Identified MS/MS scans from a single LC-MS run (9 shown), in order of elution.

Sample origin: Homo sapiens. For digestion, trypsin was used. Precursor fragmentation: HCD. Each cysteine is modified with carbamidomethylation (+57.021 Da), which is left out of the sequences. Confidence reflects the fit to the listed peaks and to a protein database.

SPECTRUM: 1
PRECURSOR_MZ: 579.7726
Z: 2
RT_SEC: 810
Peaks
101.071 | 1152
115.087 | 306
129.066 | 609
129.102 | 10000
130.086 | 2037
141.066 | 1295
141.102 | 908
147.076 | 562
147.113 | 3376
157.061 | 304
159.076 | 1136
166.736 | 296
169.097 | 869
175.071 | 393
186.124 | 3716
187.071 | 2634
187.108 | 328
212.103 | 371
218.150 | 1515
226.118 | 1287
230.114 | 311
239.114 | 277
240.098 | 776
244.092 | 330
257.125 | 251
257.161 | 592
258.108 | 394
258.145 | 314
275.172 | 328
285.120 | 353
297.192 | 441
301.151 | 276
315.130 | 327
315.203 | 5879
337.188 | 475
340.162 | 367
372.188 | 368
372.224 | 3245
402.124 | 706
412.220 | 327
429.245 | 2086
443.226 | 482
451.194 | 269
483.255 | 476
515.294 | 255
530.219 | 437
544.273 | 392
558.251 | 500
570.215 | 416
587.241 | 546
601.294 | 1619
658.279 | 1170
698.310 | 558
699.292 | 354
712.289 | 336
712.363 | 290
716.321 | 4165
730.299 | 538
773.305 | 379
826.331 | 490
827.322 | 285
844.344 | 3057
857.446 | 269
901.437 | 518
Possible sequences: {"ADAGKDGN(deam)NPAK": "99%"}
Calculated mass: 1157.5313 Da
Protein: High mobility group nucleosome-binding domain-containing protein 4 (HMGN4, O00479)
Assignments:
m/z 101.071: internal AG-CO
m/z 129.066: internal AG
m/z 129.102: y1-H2O
m/z 130.086: y1-NH3
m/z 141.102: internal PA-CO
m/z 147.113: y1
m/z 159.076: a2
m/z 169.097: internal PA
m/z 186.124: internal GK
m/z 187.071: b2
m/z 212.103: internal NP
m/z 218.150: y2
m/z 230.114: a3
m/z 240.098: b3-H2O
m/z 244.092: internal DAG
m/z 257.161: internal AGK
m/z 258.108: b3
m/z 297.192: y3-H2O
m/z 301.151: y6^2+
m/z 315.130: b4
m/z 315.203: y3
m/z 372.188: internal DAGK
m/z 402.124: internal DGN(deam)N
m/z 412.220: y4-NH3
m/z 429.245: y4
m/z 443.226: b5
m/z 544.273: y5
m/z 558.251: b6
m/z 601.294: y6
m/z 698.310: y7-H2O
m/z 699.292: y7-NH3
m/z 712.289: b8-H2O
m/z 716.321: y7
m/z 730.299: b8
m/z 826.331: b9-H2O
m/z 827.322: b9-NH3
m/z 844.344: b9
m/z 901.437: y9

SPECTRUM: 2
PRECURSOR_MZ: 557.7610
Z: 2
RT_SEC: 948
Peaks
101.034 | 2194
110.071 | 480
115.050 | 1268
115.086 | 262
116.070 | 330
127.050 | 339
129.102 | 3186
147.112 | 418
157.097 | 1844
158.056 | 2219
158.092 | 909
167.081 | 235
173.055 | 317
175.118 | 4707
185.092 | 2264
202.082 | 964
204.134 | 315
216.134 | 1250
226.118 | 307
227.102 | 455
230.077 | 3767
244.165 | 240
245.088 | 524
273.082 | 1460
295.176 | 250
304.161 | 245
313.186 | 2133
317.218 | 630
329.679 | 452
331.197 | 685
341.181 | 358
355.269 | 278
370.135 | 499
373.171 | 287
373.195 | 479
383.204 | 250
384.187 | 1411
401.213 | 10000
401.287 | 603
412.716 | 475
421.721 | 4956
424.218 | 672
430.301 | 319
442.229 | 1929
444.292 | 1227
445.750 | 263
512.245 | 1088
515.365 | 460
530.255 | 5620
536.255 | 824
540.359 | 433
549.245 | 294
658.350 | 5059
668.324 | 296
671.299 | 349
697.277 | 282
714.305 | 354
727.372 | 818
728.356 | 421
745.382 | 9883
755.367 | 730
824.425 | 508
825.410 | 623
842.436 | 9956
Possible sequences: {"(carb)-GGDPSKEPER": "99%"}
Calculated mass: 1113.5051 Da
Protein: NADH dehydrogenase [ubiquinone] 1 beta subcomplex subunit 8, mitochondrial (NDUFB8, O95169)
Assignments:
m/z 101.034: b1
m/z 157.097: internal PS-CO
m/z 158.056: b2
m/z 158.092: y1-NH3
m/z 167.081: internal PS-H2O
m/z 173.055: internal GD
m/z 175.118: y1
m/z 185.092: internal PS
m/z 216.134: internal SK
m/z 227.102: internal EP
m/z 245.088: a3
m/z 273.082: b3
m/z 295.176: internal PSK-H2O
m/z 304.161: y2
m/z 313.186: internal PSK
m/z 329.679: y5^2+
m/z 370.135: b4
m/z 373.195: y6^2+
m/z 383.204: y3-H2O
m/z 384.187: y3-NH3
m/z 401.213: y3
m/z 412.716: y7-H2O^2+
m/z 421.721: y7^2+
m/z 442.229: internal PSKE
m/z 512.245: y4-H2O
m/z 530.255: y4
m/z 549.245: p-NH3^2+
m/z 658.350: y5
m/z 668.324: internal PSKEPE
m/z 697.277: b7-NH3
m/z 714.305: b7
m/z 727.372: y6-H2O
m/z 728.356: y6-NH3
m/z 745.382: y6
m/z 824.425: y7-H2O
m/z 825.410: y7-NH3
m/z 842.436: y7

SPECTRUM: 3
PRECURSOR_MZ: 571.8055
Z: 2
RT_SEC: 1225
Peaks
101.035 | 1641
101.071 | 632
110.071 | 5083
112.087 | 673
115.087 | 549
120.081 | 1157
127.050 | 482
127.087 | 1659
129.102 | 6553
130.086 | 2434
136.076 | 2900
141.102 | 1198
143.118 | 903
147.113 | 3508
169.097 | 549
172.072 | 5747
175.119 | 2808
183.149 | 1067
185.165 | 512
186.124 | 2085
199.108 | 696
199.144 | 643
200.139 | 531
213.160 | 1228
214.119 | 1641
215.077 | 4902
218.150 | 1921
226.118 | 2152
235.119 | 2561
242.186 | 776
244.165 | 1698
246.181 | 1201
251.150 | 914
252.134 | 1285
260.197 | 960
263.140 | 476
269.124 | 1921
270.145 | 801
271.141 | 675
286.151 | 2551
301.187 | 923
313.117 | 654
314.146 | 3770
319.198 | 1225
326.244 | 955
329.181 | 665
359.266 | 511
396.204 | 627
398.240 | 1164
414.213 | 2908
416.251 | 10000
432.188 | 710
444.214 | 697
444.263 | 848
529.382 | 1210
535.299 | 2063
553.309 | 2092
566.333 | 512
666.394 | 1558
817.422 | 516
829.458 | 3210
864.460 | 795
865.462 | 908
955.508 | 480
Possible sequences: {"(carb)-GNVYIHPTAK": "99%"}
Calculated mass: 1141.5880 Da
Protein: Mannose-1-phosphate guanylyltransferase regulatory subunit alpha (GMPPA, Q96IJ6)
Assignments:
m/z 101.035: b1
m/z 110.071: imm(H)
m/z 129.102: y1-H2O
m/z 130.086: y1-NH3
m/z 136.076: imm(Y)
m/z 147.113: y1
m/z 186.124: internal NV-CO
m/z 199.108: internal PT
m/z 200.139: y2-H2O
m/z 214.119: internal NV
m/z 215.077: b2
m/z 218.150: y2
m/z 235.119: internal HP
m/z 251.150: internal IH
m/z 252.134: internal PTA-H2O
m/z 263.140: internal VY
m/z 270.145: internal PTA
m/z 286.151: a3
m/z 301.187: y3-H2O
m/z 314.146: b3
m/z 319.198: y3
m/z 398.240: y4-H2O
m/z 414.213: internal YIH
m/z 416.251: y4
m/z 535.299: y5-H2O
m/z 553.309: y5
m/z 666.394: y6
m/z 829.458: y7

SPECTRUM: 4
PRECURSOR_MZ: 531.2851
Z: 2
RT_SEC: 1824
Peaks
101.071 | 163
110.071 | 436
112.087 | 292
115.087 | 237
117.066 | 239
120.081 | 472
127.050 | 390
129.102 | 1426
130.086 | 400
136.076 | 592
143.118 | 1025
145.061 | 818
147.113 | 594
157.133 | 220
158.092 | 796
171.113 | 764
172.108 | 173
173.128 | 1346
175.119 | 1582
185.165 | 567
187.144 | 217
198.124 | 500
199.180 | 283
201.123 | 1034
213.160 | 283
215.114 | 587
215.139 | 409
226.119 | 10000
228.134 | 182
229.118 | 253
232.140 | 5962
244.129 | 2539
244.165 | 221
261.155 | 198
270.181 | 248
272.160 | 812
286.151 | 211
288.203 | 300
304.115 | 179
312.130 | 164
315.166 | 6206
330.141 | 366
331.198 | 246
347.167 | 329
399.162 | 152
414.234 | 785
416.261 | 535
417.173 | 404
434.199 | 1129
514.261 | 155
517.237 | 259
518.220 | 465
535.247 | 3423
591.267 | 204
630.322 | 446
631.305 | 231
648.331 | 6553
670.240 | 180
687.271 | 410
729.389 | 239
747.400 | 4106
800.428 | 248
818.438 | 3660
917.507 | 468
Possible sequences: {"(carb)-TVAVITSDGR": "99%"}
Calculated mass: 1060.5513 Da
Protein: U6 snRNA-associated Sm-like protein LSm8 (LSM8, O95777)
Assignments:
m/z 112.087: imm(R-NH3)
m/z 117.066: a1
m/z 143.118: internal VA-CO
m/z 145.061: b1
m/z 158.092: y1-NH3
m/z 171.113: internal VA
m/z 175.119: y1
m/z 185.165: internal VI-CO
m/z 187.144: internal IT-CO
m/z 213.160: internal VI
m/z 215.114: y2-NH3
m/z 215.139: internal IT
m/z 226.119: b2-H2O
m/z 232.140: y2
m/z 244.129: b2
m/z 270.181: internal VAV
m/z 304.115: internal TSD
m/z 315.166: b3
m/z 330.141: y3-NH3
m/z 347.167: y3
m/z 414.234: b4
m/z 417.173: y4-NH3
m/z 434.199: y4
m/z 517.237: y5-H2O
m/z 518.220: y5-NH3
m/z 535.247: y5
m/z 630.322: y6-H2O
m/z 631.305: y6-NH3
m/z 648.331: y6
m/z 729.389: y7-H2O
m/z 747.400: y7
m/z 800.428: y8-H2O
m/z 818.438: y8
m/z 917.507: y9

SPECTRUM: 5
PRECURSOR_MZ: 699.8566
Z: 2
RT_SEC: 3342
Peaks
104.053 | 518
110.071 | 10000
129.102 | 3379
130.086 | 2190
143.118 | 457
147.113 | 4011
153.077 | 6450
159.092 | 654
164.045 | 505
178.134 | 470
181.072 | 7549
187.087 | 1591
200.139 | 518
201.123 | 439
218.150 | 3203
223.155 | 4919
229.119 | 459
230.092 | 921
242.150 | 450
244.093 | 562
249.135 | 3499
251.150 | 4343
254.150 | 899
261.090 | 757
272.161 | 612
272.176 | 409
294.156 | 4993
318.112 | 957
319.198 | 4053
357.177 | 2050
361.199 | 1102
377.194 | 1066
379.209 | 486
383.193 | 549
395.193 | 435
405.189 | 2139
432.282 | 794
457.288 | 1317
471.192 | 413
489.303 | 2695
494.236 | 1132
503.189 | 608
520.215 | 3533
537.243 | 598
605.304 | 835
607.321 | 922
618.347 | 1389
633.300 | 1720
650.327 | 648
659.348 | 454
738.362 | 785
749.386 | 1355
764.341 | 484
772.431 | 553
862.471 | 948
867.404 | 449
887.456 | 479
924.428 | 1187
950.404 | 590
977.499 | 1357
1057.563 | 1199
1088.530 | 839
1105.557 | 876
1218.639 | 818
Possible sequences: {"(carb)-HLQDLMEGLTAK": "99%"}
Calculated mass: 1397.6973 Da
Protein: DNA topoisomerase 1 (TOP1, P11387)
Assignments:
m/z 104.053: imm(M)
m/z 110.071: imm(H)
m/z 129.102: y1-H2O
m/z 130.086: y1-NH3
m/z 147.113: y1
m/z 153.077: a1
m/z 181.072: b1
m/z 200.139: y2-H2O
m/z 201.123: y2-NH3
m/z 218.150: y2
m/z 229.119: internal DL
m/z 242.150: internal LQ
m/z 244.093: internal QD
m/z 254.150: internal GLT-H2O
m/z 261.090: internal ME
m/z 272.161: internal GLT
m/z 294.156: b2
m/z 318.112: internal MEG
m/z 319.198: y3
m/z 357.177: internal LQD
m/z 405.189: b3-NH3
m/z 432.282: y4
m/z 489.303: y5
m/z 520.215: b4-NH3
m/z 537.243: b4
m/z 618.347: y6
m/z 633.300: b5-NH3
m/z 650.327: b5
m/z 749.386: y7
m/z 764.341: b6-NH3
m/z 862.471: y8
m/z 950.404: b8-NH3
m/z 977.499: y9
m/z 1088.530: y10-NH3
m/z 1105.557: y10
m/z 1218.639: y11

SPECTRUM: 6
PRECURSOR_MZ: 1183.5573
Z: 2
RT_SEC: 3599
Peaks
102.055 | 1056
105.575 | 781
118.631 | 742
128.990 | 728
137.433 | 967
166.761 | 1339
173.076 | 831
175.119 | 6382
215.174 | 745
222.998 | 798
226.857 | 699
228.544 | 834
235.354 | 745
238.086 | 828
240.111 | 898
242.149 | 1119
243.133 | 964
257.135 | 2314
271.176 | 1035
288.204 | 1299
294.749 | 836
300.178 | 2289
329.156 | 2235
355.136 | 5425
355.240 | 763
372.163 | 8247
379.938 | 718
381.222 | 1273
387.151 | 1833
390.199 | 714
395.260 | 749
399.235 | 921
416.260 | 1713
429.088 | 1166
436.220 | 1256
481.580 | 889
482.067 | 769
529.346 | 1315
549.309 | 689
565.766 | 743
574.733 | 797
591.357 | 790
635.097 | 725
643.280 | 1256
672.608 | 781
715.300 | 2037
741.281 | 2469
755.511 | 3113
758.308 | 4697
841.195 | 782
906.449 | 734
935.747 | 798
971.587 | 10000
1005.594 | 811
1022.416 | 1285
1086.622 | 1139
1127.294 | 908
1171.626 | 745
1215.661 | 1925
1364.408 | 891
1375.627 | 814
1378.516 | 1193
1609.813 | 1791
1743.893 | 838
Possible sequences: {"(carb)-GRDPSSDTYEEDSELLLQIR": "99%"}
Calculated mass: 2365.1034 Da
Protein: SUMO-activating enzyme subunit 1 (SAE1, Q9UBE0)
Assignments:
m/z 102.055: imm(E)
m/z 175.119: y1
m/z 240.111: b2-NH3
m/z 242.149: internal LQ
m/z 243.133: internal EL
m/z 257.135: b2
m/z 271.176: y2-NH3
m/z 288.204: y2
m/z 355.136: b3-NH3
m/z 372.163: b3
m/z 387.151: internal DPSS
m/z 399.235: y3-NH3
m/z 416.260: y3
m/z 529.346: y4
m/z 643.280: b6
m/z 741.281: b7-NH3
m/z 755.511: y6
m/z 758.308: b7
m/z 971.587: y8
m/z 1022.416: b9
m/z 1086.622: y9
m/z 1215.661: y10
m/z 1378.516: b12-NH3

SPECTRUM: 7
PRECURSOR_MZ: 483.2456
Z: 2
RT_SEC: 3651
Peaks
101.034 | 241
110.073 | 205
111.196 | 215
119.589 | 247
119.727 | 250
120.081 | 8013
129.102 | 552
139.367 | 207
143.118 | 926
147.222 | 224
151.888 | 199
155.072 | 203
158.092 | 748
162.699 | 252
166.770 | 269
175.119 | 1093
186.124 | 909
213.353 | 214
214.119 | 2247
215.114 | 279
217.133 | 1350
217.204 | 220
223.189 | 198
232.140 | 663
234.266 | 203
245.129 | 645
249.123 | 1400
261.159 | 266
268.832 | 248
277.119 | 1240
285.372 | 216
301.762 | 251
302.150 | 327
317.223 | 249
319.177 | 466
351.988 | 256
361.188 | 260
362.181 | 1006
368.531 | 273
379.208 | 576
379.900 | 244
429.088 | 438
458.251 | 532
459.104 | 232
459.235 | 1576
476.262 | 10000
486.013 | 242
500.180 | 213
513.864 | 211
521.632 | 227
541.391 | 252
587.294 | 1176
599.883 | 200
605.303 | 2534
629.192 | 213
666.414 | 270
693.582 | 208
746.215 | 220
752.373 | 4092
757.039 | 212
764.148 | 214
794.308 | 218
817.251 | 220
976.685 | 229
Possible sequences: {"(carb)-GIFEPFGR": "99%"}
Calculated mass: 964.4767 Da
Protein: RNA-binding protein 39 (RBM39, Q14498)
Assignments:
m/z 101.034: b1
m/z 120.081: imm(F)
m/z 158.092: y1-NH3
m/z 175.119: y1
m/z 186.124: a2
m/z 214.119: b2
m/z 215.114: y2-NH3
m/z 217.133: internal PF-CO
m/z 232.140: y2
m/z 245.129: internal PF
m/z 249.123: internal FE-CO
m/z 261.159: internal IF
m/z 277.119: internal FE
m/z 302.150: internal PFG
m/z 361.188: b3
m/z 362.181: y3-NH3
m/z 379.208: y3
m/z 458.251: y4-H2O
m/z 459.235: y4-NH3
m/z 476.262: y4
m/z 605.303: y5
m/z 752.373: y6

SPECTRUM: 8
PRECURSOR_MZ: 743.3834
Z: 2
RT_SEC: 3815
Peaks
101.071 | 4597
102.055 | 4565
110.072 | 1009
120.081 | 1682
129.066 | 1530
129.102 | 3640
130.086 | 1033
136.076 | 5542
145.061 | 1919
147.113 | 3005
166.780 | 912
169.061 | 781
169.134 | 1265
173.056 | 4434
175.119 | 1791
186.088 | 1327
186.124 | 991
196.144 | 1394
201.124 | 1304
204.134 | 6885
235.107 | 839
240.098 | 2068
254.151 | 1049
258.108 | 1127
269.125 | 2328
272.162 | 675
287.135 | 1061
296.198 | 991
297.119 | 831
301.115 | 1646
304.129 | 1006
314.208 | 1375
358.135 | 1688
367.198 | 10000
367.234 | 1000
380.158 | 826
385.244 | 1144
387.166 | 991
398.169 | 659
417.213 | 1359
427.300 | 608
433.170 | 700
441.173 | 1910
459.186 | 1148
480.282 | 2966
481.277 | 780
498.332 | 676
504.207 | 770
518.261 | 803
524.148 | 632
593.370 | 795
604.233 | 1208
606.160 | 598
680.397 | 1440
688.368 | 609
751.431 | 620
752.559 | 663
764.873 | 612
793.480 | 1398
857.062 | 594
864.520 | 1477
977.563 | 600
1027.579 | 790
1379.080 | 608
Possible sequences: {"(carb)-EQGTYALSLIYGK": "99%"}
Calculated mass: 1484.7511 Da
Protein: Tyrosine-protein kinase ZAP-70 (ZAP70, P43403)
Assignments:
m/z 101.071: imm(Q)
m/z 102.055: imm(E)
m/z 129.102: y1-H2O
m/z 130.086: y1-NH3
m/z 136.076: imm(Y)
m/z 145.061: a1
m/z 147.113: y1
m/z 173.056: b1
m/z 186.088: internal QG
m/z 186.124: y2-H2O
m/z 201.124: internal LS
m/z 204.134: y2
m/z 235.107: internal YA
m/z 254.151: internal ALS-H2O
m/z 269.125: internal QGT-H2O
m/z 272.162: internal ALS
m/z 287.135: internal QGT
m/z 296.198: internal LSL-H2O
m/z 301.115: b2
m/z 314.208: internal LSL
m/z 358.135: b3
m/z 367.198: y3
m/z 385.244: internal ALSL
m/z 441.173: b4-H2O
m/z 459.186: b4
m/z 480.282: y4
m/z 593.370: y5
m/z 604.233: b5-H2O
m/z 680.397: y6
m/z 793.480: y7
m/z 864.520: y8
m/z 1027.579: y9

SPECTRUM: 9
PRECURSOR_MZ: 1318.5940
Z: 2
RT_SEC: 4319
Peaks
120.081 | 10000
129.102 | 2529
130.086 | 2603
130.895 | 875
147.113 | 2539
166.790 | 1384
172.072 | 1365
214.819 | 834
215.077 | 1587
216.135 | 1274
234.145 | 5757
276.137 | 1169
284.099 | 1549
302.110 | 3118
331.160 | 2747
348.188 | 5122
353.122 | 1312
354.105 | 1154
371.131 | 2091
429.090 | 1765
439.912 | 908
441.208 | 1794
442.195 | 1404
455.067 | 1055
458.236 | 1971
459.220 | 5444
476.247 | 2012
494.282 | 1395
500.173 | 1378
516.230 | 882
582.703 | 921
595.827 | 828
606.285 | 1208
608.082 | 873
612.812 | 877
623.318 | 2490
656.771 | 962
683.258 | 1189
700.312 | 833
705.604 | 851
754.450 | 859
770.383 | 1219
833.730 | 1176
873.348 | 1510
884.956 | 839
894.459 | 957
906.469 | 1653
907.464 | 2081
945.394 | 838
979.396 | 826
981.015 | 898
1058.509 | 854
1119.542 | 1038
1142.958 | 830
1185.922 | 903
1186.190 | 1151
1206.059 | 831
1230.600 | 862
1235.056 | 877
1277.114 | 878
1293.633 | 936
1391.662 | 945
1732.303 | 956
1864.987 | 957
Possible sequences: {"(carb)-GNSSESIEAIREYEEEFFQNSK": "90%"}
Calculated mass: 2635.1674 Da
Protein: Dynamin-like GTPase OPA1, mitochondrial (OPA1, O60313)
Assignments:
m/z 120.081: imm(F)
m/z 129.102: y1-H2O
m/z 130.086: y1-NH3
m/z 147.113: y1
m/z 215.077: b2
m/z 216.135: y2-H2O
m/z 234.145: y2
m/z 284.099: b3-H2O
m/z 302.110: b3
m/z 331.160: y3-NH3
m/z 348.188: y3
m/z 371.131: b4-H2O
m/z 458.236: y4-H2O
m/z 459.220: y4-NH3
m/z 476.247: y4
m/z 500.173: b5-H2O
m/z 606.285: y5-NH3
m/z 623.318: y5
m/z 770.383: y6